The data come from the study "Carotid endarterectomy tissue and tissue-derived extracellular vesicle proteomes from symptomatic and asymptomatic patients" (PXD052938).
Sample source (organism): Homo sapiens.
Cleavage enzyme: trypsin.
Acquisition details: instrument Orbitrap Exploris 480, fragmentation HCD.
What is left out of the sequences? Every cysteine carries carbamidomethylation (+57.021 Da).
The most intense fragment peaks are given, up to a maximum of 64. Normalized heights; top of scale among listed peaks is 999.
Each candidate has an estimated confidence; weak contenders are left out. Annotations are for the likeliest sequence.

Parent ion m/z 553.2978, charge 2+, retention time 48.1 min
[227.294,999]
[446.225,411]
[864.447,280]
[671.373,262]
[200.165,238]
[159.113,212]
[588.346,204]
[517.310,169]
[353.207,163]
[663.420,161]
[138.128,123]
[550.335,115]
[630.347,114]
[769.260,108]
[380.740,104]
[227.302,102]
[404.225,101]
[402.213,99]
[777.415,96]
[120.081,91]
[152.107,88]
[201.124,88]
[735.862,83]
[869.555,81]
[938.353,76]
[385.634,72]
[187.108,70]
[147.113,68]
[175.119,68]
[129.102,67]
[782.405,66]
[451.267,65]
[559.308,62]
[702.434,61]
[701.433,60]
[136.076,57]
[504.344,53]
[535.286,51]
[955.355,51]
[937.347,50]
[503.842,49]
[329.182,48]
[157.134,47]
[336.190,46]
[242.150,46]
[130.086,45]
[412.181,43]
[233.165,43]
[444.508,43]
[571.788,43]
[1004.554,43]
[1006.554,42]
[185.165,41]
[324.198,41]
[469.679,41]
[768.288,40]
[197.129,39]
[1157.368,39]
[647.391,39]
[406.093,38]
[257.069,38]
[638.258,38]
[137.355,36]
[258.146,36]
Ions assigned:
147.113,y1
446.225,y4
559.308,y5
630.347,y6
777.415,y7
864.447,y8
242.150,b3
329.182,b4
129.102,y1-H2O
130.086,y1-NH3
120.081,imm(F)
Peptide: AGISFAIPSDK
Conf.: secure
Could also be: none found
Formula: C50H80N12O16
Bond coverage: 6 of 10
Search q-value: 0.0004
Neutral mass: 1104.581 Da
Specificity: one end was not made by the enzyme
Residues the ladder does not order: A1-I3, P8-D10